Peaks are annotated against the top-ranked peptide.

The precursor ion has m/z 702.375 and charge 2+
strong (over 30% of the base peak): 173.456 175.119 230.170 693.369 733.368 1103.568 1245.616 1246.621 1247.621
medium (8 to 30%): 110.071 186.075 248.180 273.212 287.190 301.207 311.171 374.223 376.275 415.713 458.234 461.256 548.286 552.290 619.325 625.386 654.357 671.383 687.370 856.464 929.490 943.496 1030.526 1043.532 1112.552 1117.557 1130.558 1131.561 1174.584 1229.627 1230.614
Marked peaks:
175.12 y1 +R
671.38 y6
856.46 y8 +AN
943.50 y9 +S
1030.53 y10 +S
1117.56 y11 +S
287.19 b1 +[+229.1629]-G
374.22 b2 +S
461.26 b3 +S
548.29 b4 +S
619.33 b5 +A
733.37 b6 +N
929.49 b8 +PV
1043.53 b9 +N
1130.56 b10 +S
1229.63 b11 +V
458.23 y4-17
654.36 y6-17
1112.55 b10-18
693.37 p-18(2+)
311.17 internal NPV
230.17 intact tag
1131.56 b10+i
Rank 1: [+229.1629]-GSSSANPVNSVR (high)
Calculated mass: 1402.7367 Da | From protein: Kinesin-like protein KIF2C (KIF2C, Q99661) | Species: Homo sapiens | Precursor neutral mass: 1402.735 Da | Residues the ladder does not order: P7-V8

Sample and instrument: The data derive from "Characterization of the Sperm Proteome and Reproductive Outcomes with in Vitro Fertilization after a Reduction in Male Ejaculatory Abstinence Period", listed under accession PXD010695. Species: Homo sapiens. Sample conditions: material: sperm from semen; clinical group: normal. The digesting enzyme was trypsin. Spectra were recorded on Orbitrap Fusion using HCD fragmentation.